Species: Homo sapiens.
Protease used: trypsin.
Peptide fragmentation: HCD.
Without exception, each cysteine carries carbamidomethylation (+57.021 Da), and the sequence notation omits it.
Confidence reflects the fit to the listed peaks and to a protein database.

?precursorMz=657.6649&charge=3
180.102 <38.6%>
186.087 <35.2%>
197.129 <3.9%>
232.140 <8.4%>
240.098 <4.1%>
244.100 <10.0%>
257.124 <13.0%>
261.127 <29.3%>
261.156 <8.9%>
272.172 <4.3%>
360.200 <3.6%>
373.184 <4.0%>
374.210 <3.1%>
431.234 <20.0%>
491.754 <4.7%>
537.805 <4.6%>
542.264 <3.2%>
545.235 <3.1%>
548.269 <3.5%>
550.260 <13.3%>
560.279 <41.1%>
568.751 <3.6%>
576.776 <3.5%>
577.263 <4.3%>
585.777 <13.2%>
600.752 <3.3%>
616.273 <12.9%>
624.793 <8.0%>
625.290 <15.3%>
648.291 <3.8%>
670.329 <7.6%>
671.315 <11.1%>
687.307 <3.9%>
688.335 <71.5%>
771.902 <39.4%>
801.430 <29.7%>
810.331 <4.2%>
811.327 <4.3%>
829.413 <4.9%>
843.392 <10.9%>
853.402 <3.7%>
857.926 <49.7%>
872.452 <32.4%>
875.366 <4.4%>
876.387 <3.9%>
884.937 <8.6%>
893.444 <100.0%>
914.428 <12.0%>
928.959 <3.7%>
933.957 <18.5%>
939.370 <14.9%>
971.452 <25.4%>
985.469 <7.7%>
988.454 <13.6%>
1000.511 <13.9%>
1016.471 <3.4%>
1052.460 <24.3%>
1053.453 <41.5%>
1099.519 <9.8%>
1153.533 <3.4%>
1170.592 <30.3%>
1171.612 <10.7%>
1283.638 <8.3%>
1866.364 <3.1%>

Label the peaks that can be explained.
186.09 -> b2+ | 232.14 -> y2+ | 240.10 -> b3-NH3+ | 257.12 -> b3+ | 360.20 -> y3+ | 373.18 -> DTR internal | 431.23 -> y4+ | 491.75 -> y9-H2O++ | 542.26 -> y5-H2O+ | 550.26 -> b11++ | 560.28 -> y5+ | 576.78 -> b12-H2O++ | 577.26 -> b12-NH3++ | 585.78 -> b12++ | 670.33 -> y6-H2O+ | 671.32 -> y6-NH3+ | 688.34 -> y6+ | 771.90 -> y14++ | 801.43 -> y7+ | 829.41 -> y15++ | 857.93 -> y16++ | 872.45 -> y8+ | 884.94 -> y17-NH3++ | 893.44 -> y17++ | 928.96 -> y18++ | 971.45 -> b10+ | 1000.51 -> y9+ | 1099.52 -> b11+ | 1153.53 -> b12-NH3+ | 1283.64 -> b13+

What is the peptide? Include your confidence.
NAAGDTRDAVQALQEAQGR, high, 99%

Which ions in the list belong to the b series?
b2, b3, b10, b11, b12 and b13.

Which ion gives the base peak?
That peak, m/z 893.444, is y17++: the last 17 residues (AGDTRDAVQALQEAQGR), charge 2+.